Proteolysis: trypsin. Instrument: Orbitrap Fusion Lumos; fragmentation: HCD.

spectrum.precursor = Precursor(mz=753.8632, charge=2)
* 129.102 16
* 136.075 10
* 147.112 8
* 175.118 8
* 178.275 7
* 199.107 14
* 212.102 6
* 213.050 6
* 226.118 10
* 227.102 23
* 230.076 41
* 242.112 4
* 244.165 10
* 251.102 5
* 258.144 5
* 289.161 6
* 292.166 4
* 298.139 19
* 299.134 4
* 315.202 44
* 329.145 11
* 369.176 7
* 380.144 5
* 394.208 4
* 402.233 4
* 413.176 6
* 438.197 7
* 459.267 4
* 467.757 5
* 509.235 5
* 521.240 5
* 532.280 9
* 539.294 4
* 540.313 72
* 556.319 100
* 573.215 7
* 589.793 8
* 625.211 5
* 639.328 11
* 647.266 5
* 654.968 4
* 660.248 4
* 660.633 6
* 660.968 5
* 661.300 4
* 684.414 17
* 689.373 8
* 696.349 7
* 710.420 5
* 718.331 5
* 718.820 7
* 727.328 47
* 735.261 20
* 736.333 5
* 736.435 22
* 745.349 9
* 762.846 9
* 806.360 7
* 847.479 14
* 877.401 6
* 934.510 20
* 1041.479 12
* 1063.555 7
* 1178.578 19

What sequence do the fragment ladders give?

The precursor's neutral mass is 1505.712 Da, given m/z 753.8632 and charge 2+.

y series, read from the C-terminus, beginning at water plus a proton (19.018):
y1 175.118: +156.100 = R
y 289.161: +114.043 = a gap consistent with N, or G + G
y 459.267: +170.106 = possibly A + V, or G + L/I (order not shown)
y 556.319: +97.052 = P
y 684.414: +128.095 = K
y 847.479: +163.065 = Y
y 934.510: +87.031 = S
y 1063.555: +129.045 = E
y 1178.578: +115.023 = D
Last y ion to whole peptide (MH+): 328.14 = an unread stretch

We read the b series from the N-terminus, starting from a proton (1.007):
b2 230.076: +229.069 = possibly D + N (order not shown)
b3 329.145: +99.069 = V
b5 573.215: +244.070 = possibly D + E, or M(+15.99) + P (order not shown)
b6 660.248: +87.033 = S

Combined: <229.069>VDESYKP<170.106><114.043>R. These steps give only the mass of each gap.

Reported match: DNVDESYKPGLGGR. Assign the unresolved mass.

The gap of 229.069 is DN, calculated 229.070.
The gap of 170.106 is GL, calculated 170.106.
The gap of 114.043 is GG, calculated 114.043.
Whole peptide: calculated 1505.711 Da, measured 1505.712.

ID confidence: 0.99
Ion assignments:
175.118  y1
289.161  y3
459.267  y5
556.319  y6
684.414  y7
847.479  y8
934.510  y9
467.757  y9²⁺
1063.555  y10
532.280  y10²⁺
1178.578  y11
589.793  y11²⁺
639.328  y12²⁺
696.349  y13²⁺
230.076  b2
329.145  b3
573.215  b5
660.248  b6
539.294  y6-NH3
213.050  b2-NH3
745.349  prec-NH3²⁺
251.102  SY internal
292.166  YK internal
380.144  ESY internal
136.075  immonium Y